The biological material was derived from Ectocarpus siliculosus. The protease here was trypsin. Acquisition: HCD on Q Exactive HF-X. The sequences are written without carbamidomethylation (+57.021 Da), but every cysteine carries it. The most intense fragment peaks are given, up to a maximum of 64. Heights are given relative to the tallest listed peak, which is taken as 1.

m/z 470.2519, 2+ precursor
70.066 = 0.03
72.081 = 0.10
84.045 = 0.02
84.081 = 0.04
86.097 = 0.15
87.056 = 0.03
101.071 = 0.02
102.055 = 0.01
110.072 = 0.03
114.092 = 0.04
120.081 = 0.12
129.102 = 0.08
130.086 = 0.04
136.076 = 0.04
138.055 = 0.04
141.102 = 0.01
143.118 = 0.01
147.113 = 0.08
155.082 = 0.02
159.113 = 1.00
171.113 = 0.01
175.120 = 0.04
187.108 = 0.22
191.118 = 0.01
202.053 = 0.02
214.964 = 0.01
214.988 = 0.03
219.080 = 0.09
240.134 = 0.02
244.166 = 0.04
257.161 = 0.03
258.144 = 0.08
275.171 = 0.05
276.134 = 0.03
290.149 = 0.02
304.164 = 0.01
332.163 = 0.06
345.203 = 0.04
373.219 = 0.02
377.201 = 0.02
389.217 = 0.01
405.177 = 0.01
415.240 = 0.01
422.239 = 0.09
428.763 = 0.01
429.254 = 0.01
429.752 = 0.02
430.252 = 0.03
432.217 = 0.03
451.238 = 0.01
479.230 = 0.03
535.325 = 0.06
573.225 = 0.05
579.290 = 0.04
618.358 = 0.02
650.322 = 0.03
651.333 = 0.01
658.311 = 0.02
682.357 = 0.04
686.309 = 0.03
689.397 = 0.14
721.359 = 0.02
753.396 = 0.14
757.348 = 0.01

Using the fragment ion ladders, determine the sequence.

From precursor m/z 470.2519 and charge 2+, the neutral mass comes to 938.489 Da.

y ladder (C-terminus first), start = water + proton (19.018):
y1 147.113: +128.095 = K
y2 275.171: +128.058 = Q
y3 422.239: +147.068 = F
y4 535.325: +113.086 = L/I
y5 682.357: +147.032 = M(+15.99)
y6 753.396: +71.039 = A
From the final y ion to the whole peptide (MH+): 186.10 = a mass that would fit S + V

b ions in order from the N-terminus, measured from a proton (1.007):
b2 187.108: +186.101 = a mass that would fit S + V
b3 258.144: +71.036 = A
b4 405.177: +147.033 = M(+15.99)

Sequence with mass gaps: [186.101 Da]AM[Oxidation]LFQK. L = Leu or Ile.

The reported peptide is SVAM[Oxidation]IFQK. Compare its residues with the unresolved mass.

186.101 Da is SV, whose residues add up to 186.100.
Total: 938.490 Da calculated, 938.489 Da from the precursor.

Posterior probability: 99%
Labelled peaks: 72.08 is imm(V); 84.05 is imm(Q-NH3); 84.08 is imm(K-NH3); 86.10 is imm(L/I); 101.07 is imm(Q); 120.08 is imm(F); 129.10 is y1-H2O; 130.09 is y1-NH3; 143.12 is internal-VA-CO; 147.11 is y1; 159.11 is a2; 171.11 is internal-VA; 187.11 is b2; 219.08 is internal-AM[Oxidation]; 240.13 is b3-H2O; 257.16 is y2-H2O; 258.14 is b3; 275.17 is y2; 276.13 is internal-FQ; 332.16 is internal-AM[Oxidation]I; 345.20 is y6-CH4SO^2; 377.20 is y6^2; 389.22 is internal-IFQ; 405.18 is b4; 422.24 is y3; 479.23 is internal-AM[Oxidation]IF; 535.33 is y4; 618.36 is y5-CH4SO; 682.36 is y5; 689.40 is y6-CH4SO; 753.40 is y6
Further peaks fit a co-eluting peptide: DRDEGLAAFQER, 3+, precursor 469.56. Ions: 175.12 is y1; 304.16 is y2; 432.22 is y3; 573.23 is b5; 579.29 is y4; 650.32 is y5; 686.31 is b6; 721.36 is y6; 757.35 is b7